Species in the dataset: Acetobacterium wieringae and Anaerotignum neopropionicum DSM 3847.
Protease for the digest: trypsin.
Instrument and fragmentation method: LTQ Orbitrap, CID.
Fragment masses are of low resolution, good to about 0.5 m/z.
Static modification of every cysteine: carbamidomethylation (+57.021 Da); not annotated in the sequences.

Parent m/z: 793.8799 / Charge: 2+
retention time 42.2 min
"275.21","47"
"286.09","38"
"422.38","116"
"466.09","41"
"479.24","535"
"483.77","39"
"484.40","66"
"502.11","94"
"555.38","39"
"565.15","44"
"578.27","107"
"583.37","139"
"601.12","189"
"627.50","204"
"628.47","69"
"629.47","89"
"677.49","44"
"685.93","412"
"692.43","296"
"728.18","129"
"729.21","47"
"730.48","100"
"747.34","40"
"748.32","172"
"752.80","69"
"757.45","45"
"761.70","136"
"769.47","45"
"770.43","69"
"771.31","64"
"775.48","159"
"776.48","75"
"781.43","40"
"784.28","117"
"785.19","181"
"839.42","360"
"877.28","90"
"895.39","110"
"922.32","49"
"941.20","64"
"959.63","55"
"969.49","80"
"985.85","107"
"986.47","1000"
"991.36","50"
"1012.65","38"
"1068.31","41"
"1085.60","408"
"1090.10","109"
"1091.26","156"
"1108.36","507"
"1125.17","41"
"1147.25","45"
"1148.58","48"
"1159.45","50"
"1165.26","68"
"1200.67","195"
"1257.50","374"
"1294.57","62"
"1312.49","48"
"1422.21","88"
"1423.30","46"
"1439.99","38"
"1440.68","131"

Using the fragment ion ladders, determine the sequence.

The neutral mass of the precursor (m/z 793.8799, 2+) is 1585.745 Da.

Stepping through the y ions from the C-terminus, beginning from water plus a proton (19.018):
y2 275.21: +256.19 = a gap consistent with K/Q + K/Q
y3 422.38: +147.17 = F
y4 479.24: +56.86 = G
y5 578.27: +99.03 = V
y6 692.43: +114.16 = N
y7 839.42: +146.99 = a gap consistent with F, or M(+15.99)
y8 986.47: +147.05 = F
y9 1085.60: +99.13 = V
y10 1200.67: +115.07 = D
y11 1257.50: +56.83 = G
Gap between the last y ion and the whole peptide (MH+): 329.25 = a gap of unknown composition

b ladder as read from the N-terminus, with a proton (1.007) as the base:
b 502.11: +501.10 = a gap of unknown composition
b 748.32: +246.21 = a gap (could be D + M, or F + V, or M(+15.99) + V, in either order)
b 895.39: +147.07 = a gap consistent with F, or M(+15.99)
b 1108.36: +212.97 = a gap (could be G + R, or N + V, in either order)
b 1312.49: +204.13 = a gap (could be F + G, or G + M(+15.99), in either order)
b 1440.68: +128.19 = K/Q
Remainder from the last b ion to MH+ minus water: 128.06 = K/Q

Together the steps give {329.25}GDVF{147.07}NVGF(K/Q)(K/Q), with each open stretch written as its mass.

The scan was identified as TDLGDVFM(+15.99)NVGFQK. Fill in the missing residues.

TDL accounts for the 329.25 gap (calc. 329.159).
M(+15.99) accounts for the 147.07 gap (calc. 147.035).
Peptide mass: 1585.745 Da (calculated).

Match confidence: firm, 99%
Assigned peaks: 986.47 -> y8 | 479.24 -> y4 | 1108.36 -> b10 | 685.93 -> y12++ | 1085.60 -> y9 | 1257.50 -> y11 | 839.42 -> y7 | 692.43 -> y6 | 1200.67 -> y10 | 601.12 -> b6 or y10++ | 785.19 -> precursor-H2O++ | 748.32 -> b7 | 583.37 -> b6-H2O | 1440.68 -> b13 | 422.38 -> y3 | 895.39 -> b8 | 578.27 -> y5 | 730.48 -> b7-H2O | 502.11 -> b5 | 877.28 -> b8-H2O | 629.47 -> y11++ | 969.49 -> y8-NH3 | 484.40 -> b5-H2O | 1294.57 -> b12-H2O | 991.36 -> b9-H2O | 1312.49 -> b12 | 1148.58 -> b11-NH3 | 275.21 -> y2